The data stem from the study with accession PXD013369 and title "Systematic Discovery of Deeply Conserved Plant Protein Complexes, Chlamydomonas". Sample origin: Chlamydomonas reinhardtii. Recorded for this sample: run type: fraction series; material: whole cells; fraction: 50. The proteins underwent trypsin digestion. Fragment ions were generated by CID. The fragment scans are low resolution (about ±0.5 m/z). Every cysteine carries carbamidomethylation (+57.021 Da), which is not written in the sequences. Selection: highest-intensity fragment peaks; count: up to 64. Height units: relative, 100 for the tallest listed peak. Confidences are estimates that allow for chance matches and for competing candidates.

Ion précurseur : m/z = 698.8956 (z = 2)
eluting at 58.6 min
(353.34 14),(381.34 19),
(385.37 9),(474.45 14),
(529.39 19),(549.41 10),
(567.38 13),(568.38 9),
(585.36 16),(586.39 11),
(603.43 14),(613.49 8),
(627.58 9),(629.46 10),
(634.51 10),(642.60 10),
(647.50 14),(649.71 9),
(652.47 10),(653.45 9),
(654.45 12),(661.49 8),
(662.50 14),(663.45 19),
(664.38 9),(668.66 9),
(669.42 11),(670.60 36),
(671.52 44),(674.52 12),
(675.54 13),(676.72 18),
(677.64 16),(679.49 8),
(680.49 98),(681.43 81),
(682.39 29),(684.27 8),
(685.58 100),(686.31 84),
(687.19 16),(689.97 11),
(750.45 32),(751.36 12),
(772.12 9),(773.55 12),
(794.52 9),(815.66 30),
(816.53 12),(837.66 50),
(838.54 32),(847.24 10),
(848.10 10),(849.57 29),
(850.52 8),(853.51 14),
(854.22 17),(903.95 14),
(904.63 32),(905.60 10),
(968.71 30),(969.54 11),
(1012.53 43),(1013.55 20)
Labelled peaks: 474.45 y4 | 603.43 y5 +E | 750.45 y6 +F | 849.57 y7 +V | 1012.53 y8 +Y | 385.37 b4 | 647.50 b6 +YV | 794.52 b7 +F | 585.36 y5-H2O | 629.46 b6-H2O | 689.97 parent-H2O++ | 751.36 y6 iso1 | 850.52 y7 iso1 | 1013.55 y8 iso1
Top hit: ATLVYVFESVLR
Estimated confidence: 0.90
Other candidates: none in contention
PTMs: none
Chemical formula: C66H105N15O18
Precursor mass error: +0.3 ppm
Intensity explained: 18%
Cleavages seen: 5 of 11
Protein: valine--tRNA ligase (CHLRE_07g350500v5, A0A2K3DL88)